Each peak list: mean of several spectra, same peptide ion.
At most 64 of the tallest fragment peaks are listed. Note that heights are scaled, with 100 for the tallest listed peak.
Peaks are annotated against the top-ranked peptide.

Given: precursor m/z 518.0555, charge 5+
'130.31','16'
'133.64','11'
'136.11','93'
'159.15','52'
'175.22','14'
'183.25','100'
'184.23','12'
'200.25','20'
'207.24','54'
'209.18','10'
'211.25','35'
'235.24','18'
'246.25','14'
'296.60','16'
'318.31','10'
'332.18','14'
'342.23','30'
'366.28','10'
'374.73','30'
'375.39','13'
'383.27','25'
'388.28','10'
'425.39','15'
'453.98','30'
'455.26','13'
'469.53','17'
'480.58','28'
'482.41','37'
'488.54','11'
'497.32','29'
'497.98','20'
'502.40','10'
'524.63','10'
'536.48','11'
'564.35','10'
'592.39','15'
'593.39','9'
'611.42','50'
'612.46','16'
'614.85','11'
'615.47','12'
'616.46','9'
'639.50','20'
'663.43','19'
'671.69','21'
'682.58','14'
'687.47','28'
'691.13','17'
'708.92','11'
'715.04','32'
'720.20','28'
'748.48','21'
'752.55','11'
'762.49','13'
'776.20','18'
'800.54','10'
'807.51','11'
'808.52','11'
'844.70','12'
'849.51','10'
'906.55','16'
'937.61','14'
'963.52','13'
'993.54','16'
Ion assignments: immonium Y 136.11; immonium W 159.15; y1 175.22; a2 207.24; b2 235.24; y2 246.25; b3 332.18; y3-17 366.28; y6^2 374.73; y3 383.27; y7^2 425.39; y8^2 453.98; y4 482.41; y9^2 497.32; y5 611.42; y5 isotope 612.46; y12^2 691.13; y19^3 715.04; y6 748.48; y14^2 776.20; y15^2 844.70; y7 849.51; y8 906.55; y9 993.54
Leading candidate: YAPLPEDLHAVSNWSGTHEVHAR (99%)
PTMs: none | Elemental formula: C115H168N34O35 | Share of listed intensity explained: 48% | Bonds covered: 15 of 22

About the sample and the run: The sample originates from Zea mays. The technique used to fragment the peptides was HCD. Fragment m/z values are accurate only to about 0.5.